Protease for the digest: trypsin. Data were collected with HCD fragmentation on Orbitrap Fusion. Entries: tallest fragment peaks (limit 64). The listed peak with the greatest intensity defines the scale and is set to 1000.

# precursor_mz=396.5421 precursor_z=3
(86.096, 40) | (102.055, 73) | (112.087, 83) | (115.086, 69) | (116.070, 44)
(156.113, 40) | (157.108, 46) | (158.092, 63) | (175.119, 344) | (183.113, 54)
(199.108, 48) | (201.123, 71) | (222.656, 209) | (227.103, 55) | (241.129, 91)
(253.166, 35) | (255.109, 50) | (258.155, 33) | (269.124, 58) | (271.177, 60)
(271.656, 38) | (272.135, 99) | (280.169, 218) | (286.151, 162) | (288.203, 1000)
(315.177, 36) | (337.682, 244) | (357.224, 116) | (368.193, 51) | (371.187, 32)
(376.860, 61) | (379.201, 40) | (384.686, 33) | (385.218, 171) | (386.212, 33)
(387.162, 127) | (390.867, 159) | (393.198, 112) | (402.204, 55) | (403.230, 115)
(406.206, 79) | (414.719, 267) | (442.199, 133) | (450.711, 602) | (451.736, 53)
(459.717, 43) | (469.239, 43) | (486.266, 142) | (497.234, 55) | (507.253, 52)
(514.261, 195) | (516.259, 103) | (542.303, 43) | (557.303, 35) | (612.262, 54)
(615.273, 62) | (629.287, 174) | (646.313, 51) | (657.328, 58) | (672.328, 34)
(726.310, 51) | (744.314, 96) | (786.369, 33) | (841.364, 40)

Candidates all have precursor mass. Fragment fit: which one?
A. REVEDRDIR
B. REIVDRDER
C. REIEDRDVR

It's A: REVEDRDIR. Matched b and y ion counts: 15 for A, 6 for B and 5 for C.

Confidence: 0.99
Explained peaks:
- 288.203: y2
- 450.711: b7^2+
- 175.119: y1
- 337.682: y5^2+
- 280.169: y4^2+
- 514.261: b4
- 629.287: b5
- 385.218: b3
- 286.151: b2
- 390.867: parent-17^3+
- 486.266: a4
- 442.199: b7-17^2+
- 387.162: DRD internal
- 357.224: a3
- 403.230: y3
- 393.198: b6^2+
- 516.259: y8^2+
- 272.135: DR internal
- 112.087: imm. R-17
- 102.055: imm. E
- 158.092: y1-17
- 271.177: y2-17
- 657.328: y5-17
- 269.124: b2-17
- 497.234: b4-17
- 402.204: y6^2+
- 612.262: b5-17
- 451.736: y7^2+
- 507.253: b8^2+
- 368.193: b3-17
- 157.108: y1-18
- 542.303: y4-17
- 86.096: imm. L/I
- 271.656: y4-17^2+
- 384.686: b6-17^2+
- 258.155: a2
- 786.369: y6-17